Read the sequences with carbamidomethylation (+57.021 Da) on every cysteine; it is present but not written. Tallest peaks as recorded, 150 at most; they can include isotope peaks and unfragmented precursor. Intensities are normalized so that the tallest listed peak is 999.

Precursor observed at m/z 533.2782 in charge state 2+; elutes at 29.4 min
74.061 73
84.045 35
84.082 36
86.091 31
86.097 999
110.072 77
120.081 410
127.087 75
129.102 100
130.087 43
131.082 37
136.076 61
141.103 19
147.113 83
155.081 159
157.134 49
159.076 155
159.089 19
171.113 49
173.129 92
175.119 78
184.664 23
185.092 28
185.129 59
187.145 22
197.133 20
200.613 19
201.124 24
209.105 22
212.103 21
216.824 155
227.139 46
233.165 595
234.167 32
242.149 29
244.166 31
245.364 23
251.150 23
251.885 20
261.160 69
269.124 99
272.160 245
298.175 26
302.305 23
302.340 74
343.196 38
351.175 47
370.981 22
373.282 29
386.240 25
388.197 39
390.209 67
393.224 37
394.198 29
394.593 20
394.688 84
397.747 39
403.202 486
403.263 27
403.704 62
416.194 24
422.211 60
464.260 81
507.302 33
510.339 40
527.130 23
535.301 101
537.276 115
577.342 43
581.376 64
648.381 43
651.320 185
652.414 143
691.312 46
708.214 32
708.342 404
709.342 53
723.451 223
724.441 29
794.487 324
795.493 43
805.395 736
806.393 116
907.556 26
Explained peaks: 74.061 T immonium, 86.097 L/I immonium, 120.081 F immonium, 127.087 int(PG-CO), 155.081 int(PG), 175.119 y1, 233.165 a2, 234.167 a2 iso1, 261.160 b2, 269.124 int(PGN), 390.209 y3, 394.198 y7-H2O^2, 394.688 y7-NH3^2, 403.202 y7^2, 403.704 y7^2 iso1, 416.194 int(PGNF), 537.276 y4, 651.320 y5, 691.312 y6-NH3, 708.342 y6, 709.342 y6 iso1, 805.395 y7, 806.393 y7 iso1
Peptide matches:
#1 FIPGNFTNR - 99%
Mods: none
Calculated mass: 1064.5403 Da
Explained intensity: 59%
Observed mass: 1064.542 Da
Residues the ladder does not order: F1-I2, T7-N8
Probable co-eluting peptide: TGLAAAAHILK/2 at m/z 533.32, with 147.113 y1, 159.076 b2, 272.160 b3, 343.196 b4, 373.282 y3, 510.339 y4, 581.376 y5, 652.414 y6, 723.451 y7, 794.487 y8

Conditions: The sample derives from Giardia duodenalis assemblage B. Recorded for this sample: strain: WBC6; material: trophozoites; genotype: wild type (untransfected); medium: modified TYI-S-33. Enzymatic digestion was performed using trypsin. Instrument and fragmentation method: Q Exactive HF, HCD.